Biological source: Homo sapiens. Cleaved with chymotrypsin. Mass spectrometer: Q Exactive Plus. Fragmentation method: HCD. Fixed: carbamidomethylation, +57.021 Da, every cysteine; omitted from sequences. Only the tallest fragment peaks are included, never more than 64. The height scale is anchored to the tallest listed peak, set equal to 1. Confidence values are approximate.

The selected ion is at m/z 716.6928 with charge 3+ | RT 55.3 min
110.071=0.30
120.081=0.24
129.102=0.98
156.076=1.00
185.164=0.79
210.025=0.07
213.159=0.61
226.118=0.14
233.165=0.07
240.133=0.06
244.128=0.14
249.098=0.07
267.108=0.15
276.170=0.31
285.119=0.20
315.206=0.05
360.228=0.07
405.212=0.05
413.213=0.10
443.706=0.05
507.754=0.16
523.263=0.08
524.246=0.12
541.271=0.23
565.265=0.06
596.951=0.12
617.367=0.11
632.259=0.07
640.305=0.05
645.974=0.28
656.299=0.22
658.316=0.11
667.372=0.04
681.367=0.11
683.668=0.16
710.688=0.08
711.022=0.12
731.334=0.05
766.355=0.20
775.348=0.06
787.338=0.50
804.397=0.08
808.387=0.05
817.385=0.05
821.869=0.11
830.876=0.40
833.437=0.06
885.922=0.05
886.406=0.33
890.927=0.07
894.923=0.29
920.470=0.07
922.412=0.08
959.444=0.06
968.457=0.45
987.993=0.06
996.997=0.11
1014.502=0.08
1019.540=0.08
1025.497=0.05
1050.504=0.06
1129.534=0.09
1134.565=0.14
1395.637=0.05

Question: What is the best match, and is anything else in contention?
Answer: VLFKESESVDKVMDQKEH, high, 99%

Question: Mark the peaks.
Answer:
mz,ion
156.08,y1
185.16,a2
213.16,b2
787.34,y6
968.46,y16++
830.88,y14++
886.41,y7
276.17,int(FK)
110.07,imm(H)
894.92,y15++
645.97,y16+++
120.08,imm(F)
541.27,y4
656.30,y5
766.36,y13++
285.12,y2
507.75,y8++
683.67,y17+++
267.11,y2-H2O
244.13,int(DK)
1134.57,b10
596.95,y15+++
524.25,y4-NH3
711.02,parent-NH3+++
997.00,b17++
821.87,y14-H2O++
617.37,b5
681.37,b12++
658.32,y11++
413.21,y3
1129.53,y9
710.69,parent-H2O+++
1014.50,y8
1019.54,b9
523.26,y4-H2O
804.40,b14++
920.47,b8
360.23,b3
987.99,b17-H2O++
565.27,y9++
959.44,y16-H2O++
833.44,b7
405.21,int(FKE)
443.71,y7++
885.92,y15-H2O++